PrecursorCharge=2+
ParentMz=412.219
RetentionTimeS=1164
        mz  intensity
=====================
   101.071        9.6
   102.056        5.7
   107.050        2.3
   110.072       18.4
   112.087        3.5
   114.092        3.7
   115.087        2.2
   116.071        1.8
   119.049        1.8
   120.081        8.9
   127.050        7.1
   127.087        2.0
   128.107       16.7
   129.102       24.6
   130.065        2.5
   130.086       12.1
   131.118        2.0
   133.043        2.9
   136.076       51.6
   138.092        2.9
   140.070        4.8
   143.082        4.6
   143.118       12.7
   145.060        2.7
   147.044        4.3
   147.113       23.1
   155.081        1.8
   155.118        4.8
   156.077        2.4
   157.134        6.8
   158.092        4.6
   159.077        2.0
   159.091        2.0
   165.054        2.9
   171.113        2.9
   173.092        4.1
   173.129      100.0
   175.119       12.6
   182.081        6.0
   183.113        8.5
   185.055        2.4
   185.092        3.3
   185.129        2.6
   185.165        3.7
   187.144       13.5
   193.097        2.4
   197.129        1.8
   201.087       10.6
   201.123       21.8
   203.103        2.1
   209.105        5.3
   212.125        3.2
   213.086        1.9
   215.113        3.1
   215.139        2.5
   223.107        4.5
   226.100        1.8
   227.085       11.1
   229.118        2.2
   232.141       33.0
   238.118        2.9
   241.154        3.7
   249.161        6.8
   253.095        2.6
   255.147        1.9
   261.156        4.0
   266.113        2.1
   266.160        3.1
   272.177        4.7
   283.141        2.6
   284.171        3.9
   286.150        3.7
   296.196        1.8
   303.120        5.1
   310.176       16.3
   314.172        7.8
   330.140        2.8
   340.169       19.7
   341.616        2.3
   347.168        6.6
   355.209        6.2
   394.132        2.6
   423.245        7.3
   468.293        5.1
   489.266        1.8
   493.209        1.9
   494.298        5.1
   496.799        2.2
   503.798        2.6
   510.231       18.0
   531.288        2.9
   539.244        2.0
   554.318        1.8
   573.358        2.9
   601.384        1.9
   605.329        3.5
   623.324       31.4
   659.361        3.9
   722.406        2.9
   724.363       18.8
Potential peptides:
#1 VTLYDGR (0.99)
Mods: none | Calculated monoisotopic mass: 822.4236 Da | Share of listed intensity explained: 40% | Backbone bonds with an ion: 6 of 6 | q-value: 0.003
Fragment matches:
112.087,immonium R-NH3
136.076,immonium Y
158.092,y1-NH3
173.129,a2
175.119,y1
183.113,b2-H2O
187.144,internal TL-CO
197.129,internal TL-H2O
201.123,b2
215.113,y2-NH3
215.139,internal TL
232.141,y2
296.196,b3-H2O
330.140,y3-NH3
347.168,y3
493.209,y4-NH3
510.231,y4
724.363,y6

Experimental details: The proteins underwent trypsin digestion. MS/MS on Q Exactive HF, fragmentation by HCD.